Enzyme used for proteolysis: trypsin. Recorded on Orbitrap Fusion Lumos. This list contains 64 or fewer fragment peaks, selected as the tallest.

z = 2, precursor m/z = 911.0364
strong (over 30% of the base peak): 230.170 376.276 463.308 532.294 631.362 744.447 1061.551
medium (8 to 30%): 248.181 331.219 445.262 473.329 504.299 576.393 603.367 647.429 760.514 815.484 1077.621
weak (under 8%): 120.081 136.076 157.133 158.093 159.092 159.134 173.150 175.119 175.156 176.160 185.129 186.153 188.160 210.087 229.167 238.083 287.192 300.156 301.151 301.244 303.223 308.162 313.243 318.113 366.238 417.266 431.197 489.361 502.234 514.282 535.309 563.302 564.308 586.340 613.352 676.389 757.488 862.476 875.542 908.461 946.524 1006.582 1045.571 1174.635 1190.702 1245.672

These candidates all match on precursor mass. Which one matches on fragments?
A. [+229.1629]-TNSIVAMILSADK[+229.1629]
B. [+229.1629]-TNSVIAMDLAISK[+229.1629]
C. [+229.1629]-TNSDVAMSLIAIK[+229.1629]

Selected: B, [+229.1629]-TNSVIAMDLAISK[+229.1629]. b and y ions matched to peaks: 10 for A, 19 for B and 5 for C.

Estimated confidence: near certain, 99%
Fragment ions: 157.13 -> internal IA-CO, 185.13 -> internal IA, 230.17 -> cleaved tag, 300.16 -> internal DLA, 301.15 -> internal NSV, 303.22 -> a1, 318.11 -> internal AMD, 331.22 -> b1, 376.28 -> y1, 417.27 -> a2, 431.20 -> internal IAMD, 445.26 -> b2, 463.31 -> y2, 504.30 -> a3, 514.28 -> b3-H2O, 532.29 -> b3, 576.39 -> y3, 603.37 -> a4, 613.35 -> b4-H2O, 631.36 -> b4, 647.43 -> y4, 744.45 -> b5, 760.51 -> y5, 815.48 -> b6, 875.54 -> y6, 946.52 -> b7, 1006.58 -> y7, 1061.55 -> b8, 1077.62 -> y8, 1174.64 -> b9, 1190.70 -> y9, 1245.67 -> b10